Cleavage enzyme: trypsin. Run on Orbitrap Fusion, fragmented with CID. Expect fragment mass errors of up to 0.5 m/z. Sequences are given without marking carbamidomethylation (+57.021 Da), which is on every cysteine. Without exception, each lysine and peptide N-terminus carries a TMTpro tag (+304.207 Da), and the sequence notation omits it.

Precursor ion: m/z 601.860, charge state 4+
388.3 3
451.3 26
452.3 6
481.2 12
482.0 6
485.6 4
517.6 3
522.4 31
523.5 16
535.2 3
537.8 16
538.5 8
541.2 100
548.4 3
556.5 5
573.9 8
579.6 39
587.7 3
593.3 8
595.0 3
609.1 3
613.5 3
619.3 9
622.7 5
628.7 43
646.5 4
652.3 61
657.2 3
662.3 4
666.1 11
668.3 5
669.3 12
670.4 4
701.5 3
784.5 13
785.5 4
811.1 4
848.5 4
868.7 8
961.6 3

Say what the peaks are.
451.3	y1
522.4	y2
669.3	y3
784.5	y4
666.1	y6++
848.5	b5
961.6	b6
481.2	b6++
537.8	b7++
595.0	b8++
811.1	b9++
868.7	b10++
701.5	b4-H2O
452.3	y1 iso1
670.4	y3 iso1
785.5	y4 iso1

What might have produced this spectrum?
* LTAEELLNKDFAK (0.99)